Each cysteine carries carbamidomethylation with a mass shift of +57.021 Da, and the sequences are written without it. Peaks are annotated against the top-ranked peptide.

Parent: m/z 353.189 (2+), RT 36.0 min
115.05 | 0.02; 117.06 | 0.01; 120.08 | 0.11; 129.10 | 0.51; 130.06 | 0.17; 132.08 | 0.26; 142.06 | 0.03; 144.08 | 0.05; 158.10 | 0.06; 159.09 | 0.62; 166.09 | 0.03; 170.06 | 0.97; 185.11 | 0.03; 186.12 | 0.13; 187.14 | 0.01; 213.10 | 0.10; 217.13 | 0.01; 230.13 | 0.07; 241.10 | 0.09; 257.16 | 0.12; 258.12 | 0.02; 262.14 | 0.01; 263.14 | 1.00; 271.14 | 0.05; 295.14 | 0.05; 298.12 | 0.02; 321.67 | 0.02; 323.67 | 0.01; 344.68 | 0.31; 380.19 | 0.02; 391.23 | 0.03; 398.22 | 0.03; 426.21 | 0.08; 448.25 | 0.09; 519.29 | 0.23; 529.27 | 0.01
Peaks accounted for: 120.08: Imm-F, 159.09: Imm-W, 166.09: y1, 186.12: internal-GK, 230.13: a2, 257.16: internal-AGK, 258.12: b2, 262.14: b5-NH3^2, 263.14: y2, 344.68: prec-NH3^2, 391.23: y3, 426.21: b4-NH3, 448.25: y4, 519.29: y5
Ranked matches:
* WAGKPF (prob. 0.99)
Molecular formula: C36H48N8O7
Backbone bonds with an ion: 5 of 5
Residues the ladder does not order: none

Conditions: Taxon: Homo sapiens. The experiment used HCD for fragmentation.